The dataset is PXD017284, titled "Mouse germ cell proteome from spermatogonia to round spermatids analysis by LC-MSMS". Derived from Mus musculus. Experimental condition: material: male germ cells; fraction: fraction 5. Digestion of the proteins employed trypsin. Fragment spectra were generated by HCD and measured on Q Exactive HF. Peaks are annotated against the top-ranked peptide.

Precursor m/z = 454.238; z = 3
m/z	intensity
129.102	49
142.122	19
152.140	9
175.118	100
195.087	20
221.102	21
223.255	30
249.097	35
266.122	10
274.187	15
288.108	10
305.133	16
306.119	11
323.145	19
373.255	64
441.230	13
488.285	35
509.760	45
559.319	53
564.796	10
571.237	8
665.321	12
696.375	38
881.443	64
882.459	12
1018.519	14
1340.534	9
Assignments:
175.12 → y1
274.19 → y2
373.26 → y3
488.29 → y4
559.32 → y5
696.38 → y6
881.44 → y8
441.23 → y8++
1018.52 → y9
509.76 → y9++
195.09 → internal-HG
266.12 → internal-QH
323.15 → internal-QHG
Match: ITQHGQHADVVR
Reliability: 99%
Close rivals: n/a
Modified residues: none
Molecular formula: C57H93N21O18
Theoretical neutral mass: 1359.7007 Da
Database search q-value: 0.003
Source protein: Armadillo repeat-containing protein 6 (Armc6, Q8BNU0)
Taxon: Mus musculus
Observed mass: 1359.692 Da
Residues the ladder does not order: I1-Q3, G5-Q6